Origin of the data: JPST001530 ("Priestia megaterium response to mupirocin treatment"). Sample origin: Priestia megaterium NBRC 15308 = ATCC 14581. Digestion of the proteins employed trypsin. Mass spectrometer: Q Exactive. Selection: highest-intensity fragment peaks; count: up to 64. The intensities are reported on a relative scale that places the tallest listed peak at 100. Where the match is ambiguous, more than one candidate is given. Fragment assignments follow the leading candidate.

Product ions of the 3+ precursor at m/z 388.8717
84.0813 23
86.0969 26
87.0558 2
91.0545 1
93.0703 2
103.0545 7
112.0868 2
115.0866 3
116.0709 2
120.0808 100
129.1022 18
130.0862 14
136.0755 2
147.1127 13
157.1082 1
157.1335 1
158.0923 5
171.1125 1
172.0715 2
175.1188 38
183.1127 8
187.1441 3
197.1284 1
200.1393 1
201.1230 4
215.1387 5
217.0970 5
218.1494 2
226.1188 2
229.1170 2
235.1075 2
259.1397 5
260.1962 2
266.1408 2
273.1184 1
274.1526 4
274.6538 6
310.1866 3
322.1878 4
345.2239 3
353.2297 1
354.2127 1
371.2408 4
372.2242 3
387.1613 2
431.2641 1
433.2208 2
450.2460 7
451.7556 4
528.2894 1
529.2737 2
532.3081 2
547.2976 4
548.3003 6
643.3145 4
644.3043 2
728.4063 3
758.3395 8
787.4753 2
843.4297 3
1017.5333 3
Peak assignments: imm(F) at 120.0808, imm(L/I) at 86.0969, imm(K-NH3) at 84.0813, y1-H2O at 129.1022, y1-NH3 at 130.0862, y1 at 147.1127, int(VT-H2O) at 183.1127, int(VT) at 201.1230, y8 2+ at 451.7556, y9 at 1017.5333, y7 at 787.4753, imm(N) at 87.0558, int(DDR) at 387.1613, imm(R-NH3) at 112.0868, y5 at 532.3081, int(GN) at 172.0715, y2 at 260.1962, a2 at 235.1075, y4 at 431.2641, int(TGN) at 273.1184
ID: FDDRVTGNLK [near certain, 99%]
PTMs: none | Molecular formula: C50H81N15O17 | Calculated monoisotopic mass: 1163.5935 Da | Error: -0.2 ppm | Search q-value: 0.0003 | Protein match: Acetolactate synthase (ilvB, A0A0B6ALG4) | Taxon: Priestia megaterium | Observed mass: 1163.593 Da | Residues the ladder does not order: R4-V5, G7-N8